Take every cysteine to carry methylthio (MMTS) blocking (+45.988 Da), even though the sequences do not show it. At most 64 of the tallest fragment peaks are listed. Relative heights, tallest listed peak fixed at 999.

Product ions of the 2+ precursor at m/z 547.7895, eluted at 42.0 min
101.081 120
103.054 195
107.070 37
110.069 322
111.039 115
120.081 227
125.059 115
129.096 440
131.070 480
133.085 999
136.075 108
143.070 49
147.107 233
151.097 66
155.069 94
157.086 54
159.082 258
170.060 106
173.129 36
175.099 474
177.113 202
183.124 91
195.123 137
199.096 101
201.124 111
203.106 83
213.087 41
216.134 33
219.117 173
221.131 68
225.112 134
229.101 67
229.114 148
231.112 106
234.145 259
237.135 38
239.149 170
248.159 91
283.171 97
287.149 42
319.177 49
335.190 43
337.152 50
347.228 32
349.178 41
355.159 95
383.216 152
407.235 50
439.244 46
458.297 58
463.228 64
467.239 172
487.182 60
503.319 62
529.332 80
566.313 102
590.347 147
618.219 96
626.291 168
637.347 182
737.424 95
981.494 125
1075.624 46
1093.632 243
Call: LDEFSVGISK (prob. 90%)
Precursor mass error: -1.0 ppm | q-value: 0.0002 | Residues the ladder does not order: V6-G7, S9-K10
Peak identities:
* 120.081 = imm(F)
* 201.124 = a2
* 216.134 = y2-H2O
* 229.114 = b2
* 234.145 = y2
* 347.228 = y3
* 503.319 = y5
* 590.347 = y6
* 737.424 = y7
* 981.494 = y9

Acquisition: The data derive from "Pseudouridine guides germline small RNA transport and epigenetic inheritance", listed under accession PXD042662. The sample is from Arabidopsis thaliana. Sample details: extract: anti-GFP immunoprecipitation. Enzymatic digestion was performed using trypsin. Analysis was carried out on Orbitrap Exploris 480.